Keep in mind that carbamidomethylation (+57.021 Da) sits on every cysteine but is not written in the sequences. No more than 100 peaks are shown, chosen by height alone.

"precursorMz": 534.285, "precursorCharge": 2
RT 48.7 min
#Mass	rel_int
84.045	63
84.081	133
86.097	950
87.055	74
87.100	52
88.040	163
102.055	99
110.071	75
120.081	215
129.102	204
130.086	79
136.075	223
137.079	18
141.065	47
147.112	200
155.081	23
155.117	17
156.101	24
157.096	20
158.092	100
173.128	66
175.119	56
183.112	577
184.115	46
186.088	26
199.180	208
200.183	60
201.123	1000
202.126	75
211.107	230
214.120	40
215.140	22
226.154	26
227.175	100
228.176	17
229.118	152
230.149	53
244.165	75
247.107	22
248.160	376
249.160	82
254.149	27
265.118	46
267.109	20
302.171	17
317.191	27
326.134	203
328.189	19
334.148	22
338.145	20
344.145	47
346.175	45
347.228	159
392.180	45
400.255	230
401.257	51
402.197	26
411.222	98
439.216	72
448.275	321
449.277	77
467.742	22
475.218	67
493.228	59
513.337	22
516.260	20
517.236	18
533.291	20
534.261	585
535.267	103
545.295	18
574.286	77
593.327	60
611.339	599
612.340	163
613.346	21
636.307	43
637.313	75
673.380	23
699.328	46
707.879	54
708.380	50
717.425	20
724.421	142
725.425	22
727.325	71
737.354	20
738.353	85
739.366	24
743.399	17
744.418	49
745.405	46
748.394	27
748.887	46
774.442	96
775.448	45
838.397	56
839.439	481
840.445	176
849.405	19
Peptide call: EVDLYTVTK
Probability: 0.99
Modifications: none
Theoretical neutral mass: 1066.5546 Da
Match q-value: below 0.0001
Measured neutral mass: 1066.555 Da
Labelled peaks: 201.123 [a2], 86.097 [immonium L/I], 611.339 [y5], 248.160 [y2], 448.275 [y4], 211.107 [b2-H2O], 136.075 [immonium Y], 129.102 [y1-H2O], 326.134 [b3-H2O], 147.112 [y1], 88.040 [immonium D], 612.340 [y5 13C], 347.228 [y3], 229.118 [b2], 724.421 [y6], 84.081 [immonium K-NH3], 102.055 [a1], 411.222 [y7-H2O²⁺], 249.160 [y2 13C], 130.086 [y1-NH3], 449.277 [y4 13C], 202.126 [a2 13C], 439.216 [b4-H2O], 84.045 [immonium E-H2O], 593.327 [y5-H2O], 493.228 [int. DLYT], 230.149 [y2-H2O], 87.100 [immonium L/I 13C], 344.145 [b3], 265.118 [int. YT], 392.180 [int. DLY], 725.425 [y6 13C], 247.107 [int. YT-H2O], 613.346 [y5 13C2], 137.079 [immonium Y 13C], 302.171 [int. TVT]

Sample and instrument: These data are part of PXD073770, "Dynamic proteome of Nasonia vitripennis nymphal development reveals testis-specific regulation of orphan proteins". organism=Nasonia vitripennis. Enzymatic digestion was performed using trypsin. Acquisition instrument: Q Exactive HF.